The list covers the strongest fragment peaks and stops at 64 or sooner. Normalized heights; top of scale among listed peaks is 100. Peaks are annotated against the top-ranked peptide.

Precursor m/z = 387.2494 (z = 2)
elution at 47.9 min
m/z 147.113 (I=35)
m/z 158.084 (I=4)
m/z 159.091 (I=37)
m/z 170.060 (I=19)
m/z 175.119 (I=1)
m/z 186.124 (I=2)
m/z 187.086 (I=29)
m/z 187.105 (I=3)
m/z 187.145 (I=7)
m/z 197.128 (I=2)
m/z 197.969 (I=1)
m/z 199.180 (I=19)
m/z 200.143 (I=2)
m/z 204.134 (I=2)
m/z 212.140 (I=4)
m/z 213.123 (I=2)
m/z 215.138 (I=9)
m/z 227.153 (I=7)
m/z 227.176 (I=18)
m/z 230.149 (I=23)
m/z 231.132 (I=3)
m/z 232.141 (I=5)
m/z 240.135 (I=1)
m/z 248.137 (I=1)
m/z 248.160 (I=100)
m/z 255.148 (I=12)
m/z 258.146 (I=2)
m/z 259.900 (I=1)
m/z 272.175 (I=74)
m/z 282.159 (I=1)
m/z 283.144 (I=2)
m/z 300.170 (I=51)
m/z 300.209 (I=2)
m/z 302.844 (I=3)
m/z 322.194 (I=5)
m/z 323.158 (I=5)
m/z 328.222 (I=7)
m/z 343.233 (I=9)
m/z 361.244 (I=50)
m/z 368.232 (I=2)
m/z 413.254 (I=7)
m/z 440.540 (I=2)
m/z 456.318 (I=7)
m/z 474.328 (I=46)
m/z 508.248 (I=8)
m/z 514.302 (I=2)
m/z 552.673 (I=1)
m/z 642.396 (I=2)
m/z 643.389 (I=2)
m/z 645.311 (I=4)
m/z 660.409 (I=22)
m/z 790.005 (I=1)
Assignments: 147.11 is y1 +K, 361.24 is y3 +TI, 474.33 is y4 +L, 186.12 is b2 +GK, 300.17 is b3 +N, 413.25 is b4 +L, 514.30 is b5 +T, 343.23 is y3-H2O, 456.32 is y4-H2O, 282.16 is b3-H2O, 283.14 is b3-NH3, 272.18 is a3, 187.15 is int LT-CO, 197.13 is int LT-H2O, 215.14 is int LT, 328.22 is int LTI
Likeliest peptide: GKNLTIK
ID confidence: strong, 95%
Other contenders: none found
Bonds covered: 5 of 6
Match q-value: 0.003
Source protein: Fatty acid-binding protein 5 (FABP5, Q01469)
Organism: Homo sapiens
Neutral mass: 772.484 Da

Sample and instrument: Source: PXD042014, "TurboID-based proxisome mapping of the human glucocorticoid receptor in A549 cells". The sample was sourced from Homo sapiens. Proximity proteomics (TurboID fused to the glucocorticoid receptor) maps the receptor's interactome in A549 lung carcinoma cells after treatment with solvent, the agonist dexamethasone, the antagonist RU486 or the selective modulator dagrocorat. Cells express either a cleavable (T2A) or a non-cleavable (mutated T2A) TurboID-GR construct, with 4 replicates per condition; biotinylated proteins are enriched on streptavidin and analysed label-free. Recorded for this sample: strain: A549; material: cells; extract: streptavidin pull-down of biotinylated proteins. Proteins were subjected to digestion with trypsin. Spectra were acquired by HCD fragmentation; the instrument was Q Exactive HF.